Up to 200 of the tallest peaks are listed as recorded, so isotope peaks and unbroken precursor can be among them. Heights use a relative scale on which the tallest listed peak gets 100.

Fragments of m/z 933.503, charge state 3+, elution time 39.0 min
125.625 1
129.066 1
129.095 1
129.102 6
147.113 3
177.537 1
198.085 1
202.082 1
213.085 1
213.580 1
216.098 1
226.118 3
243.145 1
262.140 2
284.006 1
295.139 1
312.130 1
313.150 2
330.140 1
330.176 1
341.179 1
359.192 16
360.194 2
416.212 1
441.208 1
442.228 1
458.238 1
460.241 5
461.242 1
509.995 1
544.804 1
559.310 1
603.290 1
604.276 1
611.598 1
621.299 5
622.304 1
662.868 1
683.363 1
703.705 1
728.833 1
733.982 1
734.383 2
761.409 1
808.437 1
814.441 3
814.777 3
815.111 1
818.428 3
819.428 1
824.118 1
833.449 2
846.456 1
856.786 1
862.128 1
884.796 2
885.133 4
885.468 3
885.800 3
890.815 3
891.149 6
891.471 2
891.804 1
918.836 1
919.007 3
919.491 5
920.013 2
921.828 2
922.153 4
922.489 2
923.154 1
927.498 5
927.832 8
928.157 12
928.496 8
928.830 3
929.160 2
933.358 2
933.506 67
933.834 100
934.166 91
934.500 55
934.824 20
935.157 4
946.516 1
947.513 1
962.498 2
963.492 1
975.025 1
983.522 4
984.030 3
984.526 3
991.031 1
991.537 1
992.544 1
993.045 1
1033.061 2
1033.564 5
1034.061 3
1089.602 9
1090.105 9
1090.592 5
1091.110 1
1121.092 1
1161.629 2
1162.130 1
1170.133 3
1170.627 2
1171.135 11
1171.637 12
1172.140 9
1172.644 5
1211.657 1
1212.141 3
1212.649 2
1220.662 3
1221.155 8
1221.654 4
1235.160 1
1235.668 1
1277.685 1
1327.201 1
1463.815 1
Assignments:
* 147.113 = y1+ +K
* 262.140 = y2+ +D
* 359.192 = y3+ +P
* 460.241 = y4+ +T
* 559.310 = y5+ +V
* 761.409 = y7+ +TT
* 818.428 = y8+ +G
* 946.516 = y9+ +K
* 1277.685 = y12+ +MSL
* 919.007 = y17++
* 983.522 = y18++ +E
* 1033.061 = y19++ +V
* 1089.602 = y20++ +L
* 1171.135 = y21++ +Y
* 890.815 = y24+++ +SNK
* 129.066 = b2+ +GA
* 216.098 = b3+ +S
* 330.140 = b4+ +N
* 458.238 = b5+ +K
* 621.299 = b6+ +Y
* 734.383 = b7+ +L
* 833.449 = b8+ +V
* 962.498 = b9+ +E
* 991.031 = b18++
* 1170.133 = b22++
* 1220.662 = b23++ +T
* 129.102 = y1-H2O+
* 341.179 = y3-H2O+
* 442.228 = y4-H2O+
* 975.025 = y18-NH3++
* 1327.201 = y24-NH3++
* 198.085 = b3-H2O+
* 312.130 = b4-H2O+
* 441.208 = b5-NH3+
* 603.290 = b6-H2O+
* 604.276 = b6-NH3+
* 1161.629 = b22-NH3++
* 1211.657 = b23-H2O++
* 1212.141 = b23-NH3++
* 934.500 = a9+
* 927.498 = precursor-H2O+++
* 933.506 = precursor+++
* 202.082 = int. SN
* 213.085 = int. PD
* 243.145 = int. NK
* 330.176 = int. SNK
* 360.194 = y3+ M+1
* 461.242 = y4+ M+1
* 622.304 = b6+ M+1
* 819.428 = y8+ M+1
* 891.149 = y24+++ M+1
* 927.832 = precursor-H2O+++ M+1
* 933.834 = precursor+++ M+1
* 934.166 = precursor+++ M+2
* 947.513 = y9+ M+1
* 984.030 = y18++ M+1
* 984.526 = y18++ M+2
* 991.537 = b18++ M+1
* 1033.564 = y19++ M+1
* 1034.061 = y19++ M+2
* 1090.105 = y20++ M+1
* 1162.130 = b22-NH3++ M+1
* 1170.627 = b22++ M+1
* 1171.637 = y21++ M+1
* 1172.140 = y21++ M+2
* 1172.644 = y21++ M+3
* 1212.649 = b23-NH3++ M+1
* 1221.155 = b23++ M+1
* 1221.654 = b23++ M+2
Putative peptide: GASNKYLVEFRAGKMSLKGTTVTPDK 99%
Chemical formula: C123H204N34O38S | Monoisotopic mass: 2797.4796 Da | Intensity explained: 81% | Bonds covered: 17 of 25 | From protein: Proteasomal ubiquitin receptor ADRM1 (ADRM1, Q16186) | Neutral mass: 2797.487 Da

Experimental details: The sample was taken from Homo sapiens. The protease used was trypsin. Fragmentation was carried out by HCD.